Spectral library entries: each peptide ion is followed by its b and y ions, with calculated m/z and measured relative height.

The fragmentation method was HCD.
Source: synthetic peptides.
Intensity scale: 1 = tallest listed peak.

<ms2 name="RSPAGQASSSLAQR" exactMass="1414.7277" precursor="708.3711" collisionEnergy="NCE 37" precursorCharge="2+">
<mz>175.119 244.140 303.178 334.677 374.215 378.193 412.230 469.252 487.299 557.286 574.331 586.805 597.310 630.321 661.363 668.347 748.395 755.379 819.432 842.411 929.444 947.490 1004.512 1042.528 1075.549 1113.565 1172.602 1241.623 1259.634</mz>
<height>0.92 0.39 0.08 0.11 0.08 0.12 0.06 0.05 0.05 0.04 0.09 0.18 0.15 0.04 0.09 0.16 0.20 0.13 0.25 0.13 0.40 0.09 0.38 0.27 0.18 0.42 1.00 0.38 0.67</height>
<ion>"y1" "b2" "y2" "b7++" "y3" "b8++" "b4" "b5" "y4" "b12++" "y5" "y12++" "b6" "y13++" "y6" "b7" "y7" "b8" "y8" "b9" "b10" "y9" "y10" "b11" "y11" "b12" "y12" "b13" "y13"</ion>
</ms2>

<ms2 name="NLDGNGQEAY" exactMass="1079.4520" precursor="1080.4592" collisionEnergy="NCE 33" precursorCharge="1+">
<mz>182.081 228.134 253.118 343.161 400.183 510.219 514.226 571.247 699.306 738.305 828.348 899.385</mz>
<height>0.27 1.00 0.12 0.36 0.26 0.10 0.25 0.58 0.21 0.04 0.15 0.08</height>
<ion>"y1" "b2" "y2" "b3" "b4" "y4" "b5" "b6" "b7" "y7" "b8" "b9"</ion>
</ms2>

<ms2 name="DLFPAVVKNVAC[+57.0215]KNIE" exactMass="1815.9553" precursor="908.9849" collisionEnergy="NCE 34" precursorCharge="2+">
<mz>148.060 229.118 261.145 375.187 376.187 473.239 503.282 544.277 577.832 587.816 637.350 643.345 663.313 672.869 721.395 721.895 734.350 742.413 778.916 794.929 833.419 835.458 947.461 984.551 1075.556 1083.620 1154.657 1174.625 1273.693 1344.730 1441.783 1442.782</mz>
<height>0.05 1.00 0.06 0.04 0.26 0.10 0.17 0.11 0.01 0.02 0.03 0.12 0.12 0.02 0.37 0.19 0.11 0.05 0.15 0.08 0.04 0.03 0.11 0.05 0.15 0.05 0.04 0.13 0.06 0.04 0.13 0.06</height>
<ion>"y1" "b2" "y2" "y3" "b3" "b4" "y4" "b5" "b11++" "y10++" "y11++" "b6" "y5" "y12++" "y13++" "b13++" "y6" "b7" "b14++" "y14++" "y7" "b15++" "y8" "b9" "y9" "b10" "b11" "y10" "y11" "y12" "y13" "b13"</ion>
</ms2>

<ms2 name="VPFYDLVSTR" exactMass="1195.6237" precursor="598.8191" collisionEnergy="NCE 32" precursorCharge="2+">
<mz>175.119 197.128 276.167 344.197 363.199 427.224 462.267 500.759 507.260 549.285 575.351 622.287 690.378 735.371 834.440 853.441 1000.510 1097.563</mz>
<height>0.07 0.25 0.03 0.07 0.17 0.01 0.22 0.01 0.02 1.00 0.39 0.02 0.52 0.03 0.01 0.99 0.74 0.17</height>
<ion>"y1" "b2" "y2" "b3" "y3" "y7++" "y4" "y8++" "b4" "y9++" "y5" "b5" "y6" "b6" "b7" "y7" "y8" "y9"</ion>
</ms2>

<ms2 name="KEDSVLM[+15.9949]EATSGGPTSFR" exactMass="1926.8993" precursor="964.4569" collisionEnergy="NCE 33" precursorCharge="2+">
<mz>175.119 258.145 373.172 559.272 607.320 664.341 672.356 721.363 808.395 909.442 948.434 980.480 1109.522 1256.558 1369.642</mz>
<height>0.34 0.19 0.63 0.40 0.17 0.12 0.26 0.46 0.66 1.00 0.07 0.84 0.64 0.36 0.41</height>
<ion>"y1" "b2" "b3" "b5" "y5" "y6" "b6" "y7" "y8" "y9" "b8" "y10" "y11" "y12" "y13"</ion>
</ms2>

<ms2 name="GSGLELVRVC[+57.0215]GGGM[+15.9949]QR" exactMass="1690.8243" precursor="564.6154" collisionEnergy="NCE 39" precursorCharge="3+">
<mz>145.061 175.119 202.082 303.178 315.166 444.209 507.234 518.742 536.284 568.277 621.277 621.817 624.819 689.340 745.882 774.393 781.308 880.376</mz>
<height>0.21 0.67 0.13 0.14 0.09 0.09 0.05 0.22 1.00 0.48 0.17 0.04 0.77 0.91 0.04 0.21 0.13 0.09</height>
<ion>"b2" "y1" "b3" "y2" "b4" "b5" "y4" "y9++" "b10++" "y10++" "y6" "b13++" "y11++" "y12++" "y13++" "y14++" "y7" "y8"</ion>
</ms2>

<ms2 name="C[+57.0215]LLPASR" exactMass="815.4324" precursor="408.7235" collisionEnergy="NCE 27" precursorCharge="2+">
<mz>175.119 215.624 262.151 272.166 274.122 333.188 387.206 430.241 543.325 656.409</mz>
<height>0.04 0.07 0.01 0.03 0.47 0.03 0.16 1.00 0.60 0.06</height>
<ion>"y1" "y4++" "y2" "y5++" "b2" "y3" "b3" "y4" "y5" "y6"</ion>
</ms2>

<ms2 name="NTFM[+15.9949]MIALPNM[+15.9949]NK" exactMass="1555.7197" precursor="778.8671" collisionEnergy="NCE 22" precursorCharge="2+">
<mz>147.113 216.098 261.156 363.166 408.191 510.202 522.234 597.788 619.287 641.242 671.322 721.846 732.371 754.326 803.408 825.363 916.492 938.447 1035.500 1047.533 1194.568 1296.578 1341.636 1410.621</mz>
<height>0.02 0.07 0.03 0.06 0.02 0.13 0.03 0.03 1.00 0.12 0.17 0.01 0.32 0.18 0.54 0.17 0.19 0.18 0.01 0.15 0.13 0.01 0.04 0.01</height>
<ion>"y1" "b2" "y2" "b3" "y3" "b4" "y4" "y10++" "y5" "b5" "y11++" "y12++" "y6" "b6" "y7" "b7" "y8" "b8" "b9" "y9" "y10" "b11" "y11" "b12"</ion>
</ms2>

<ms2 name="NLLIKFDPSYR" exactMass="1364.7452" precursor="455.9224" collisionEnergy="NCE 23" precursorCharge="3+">
<mz>175.119 228.134 261.637 319.151 338.182 341.218 392.685 422.750 425.214 454.302 456.732 513.274 522.267 569.816 626.358 637.294 784.362 844.493 912.457</mz>
<height>0.01 0.17 0.11 0.01 0.02 0.07 0.01 0.01 0.03 0.01 0.26 0.40 0.29 1.00 0.07 0.04 0.14 0.02 0.04</height>
<ion>"y1" "b2" "y4++" "y5++" "y2" "b3" "y6++" "b7++" "y3" "b4" "y7++" "y8++" "y4" "y9++" "y10++" "y5" "y6" "b7" "y7"</ion>
</ms2>

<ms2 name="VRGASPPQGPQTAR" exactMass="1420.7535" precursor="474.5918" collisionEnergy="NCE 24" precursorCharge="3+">
<mz>175.119 236.137 246.156 256.177 284.664 286.661 315.172 333.190 347.204 379.201 384.235 397.219 425.730 427.728 471.267 475.262 476.254 519.770 555.289 568.320 572.315 588.810 629.337 757.395 793.432 850.453 854.448</mz>
<height>0.02 0.01 0.02 0.01 0.74 0.32 0.28 0.29 0.08 0.01 0.03 0.32 0.31 0.03 0.69 0.14 0.26 0.01 0.01 0.05 0.47 0.01 1.00 0.23 0.20 0.14 0.17</height>
<ion>"y1" "b5++" "y2" "b2" "b6++" "y5++" "y6++" "b7++" "y3" "y7++" "b4" "b8++" "b9++" "y8++" "b5" "y4" "y9++" "y10++" "y11++" "b6" "y5" "b12++" "y6" "y7" "b8" "b9" "y8"</ion>
</ms2>

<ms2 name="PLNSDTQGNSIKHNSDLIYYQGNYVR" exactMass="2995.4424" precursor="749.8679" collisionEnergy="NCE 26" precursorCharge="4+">
<mz>175.119 211.144 274.187 325.187 368.690 450.222 527.246 531.754 551.294 570.268 588.296 607.962 608.315 628.294 645.657 690.685 700.012 728.699 736.374 745.867 797.384 854.898 899.437 911.440 967.982 1049.514 1062.500 1175.584</mz>
<height>0.19 0.14 0.07 0.08 0.08 0.13 0.09 0.12 0.07 0.30 0.05 0.28 1.00 0.06 0.17 0.05 0.14 0.06 0.77 0.12 0.07 0.24 0.55 0.54 0.32 0.15 0.48 0.08</height>
<ion>"y1" "b2" "y2" "b3" "y6++" "y7++" "b5" "y8++" "y4" "b16+++" "y9++" "b17+++" "y5" "b6" "b18+++" "y17+++" "b19+++" "y18+++" "y6" "y12++" "b15++" "b16++" "y7" "b17++" "b18++" "b19++" "y8" "y9"</ion>
</ms2>